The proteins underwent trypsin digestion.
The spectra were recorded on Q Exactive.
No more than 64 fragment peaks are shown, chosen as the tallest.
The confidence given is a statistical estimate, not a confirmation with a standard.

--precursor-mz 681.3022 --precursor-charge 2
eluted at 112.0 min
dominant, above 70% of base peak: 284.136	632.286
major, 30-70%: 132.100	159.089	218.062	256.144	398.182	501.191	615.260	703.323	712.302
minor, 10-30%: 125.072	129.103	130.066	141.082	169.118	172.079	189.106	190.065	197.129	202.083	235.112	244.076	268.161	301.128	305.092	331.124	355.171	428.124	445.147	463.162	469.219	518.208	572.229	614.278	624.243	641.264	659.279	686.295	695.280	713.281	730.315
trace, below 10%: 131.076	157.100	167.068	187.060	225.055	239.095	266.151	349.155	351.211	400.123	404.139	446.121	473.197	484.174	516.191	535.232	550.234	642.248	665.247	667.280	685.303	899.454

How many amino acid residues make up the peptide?
Its length is 13 residues.

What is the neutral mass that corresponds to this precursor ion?
Take the m/z, subtract 1.00728, multiply what remains by 2, and you get 1360.590 Da.

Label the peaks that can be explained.
- 132.10: y1 +I
- 235.11: y2 +C
- 349.16: y3 +N
- 535.23: y4 +W
- 632.29: y5 +P
- 703.32: y6 +A
- 899.45: y8 +PV
- 463.16: b5
- 659.28: b7 +PV
- 730.32: b8 +A
- 518.21: y4-NH3
- 615.26: y5-NH3
- 686.30: y6-NH3
- 244.08: b3-H2O
- 445.15: b5-H2O
- 641.26: b7-H2O
- 642.25: b7-NH3
- 712.30: b8-H2O
- 713.28: b8-NH3
- 305.09: int CNS
- 398.18: int PWN
- 404.14: int WNC
- 469.22: int APWN
- 501.19: int PWNC
- 159.09: Imm-W

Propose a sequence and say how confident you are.
GTCNSPVAPWNCI
Reliability: 0.99
Other contenders: none

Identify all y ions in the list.
y1, y2, y3, y4, y5, y6 and y8.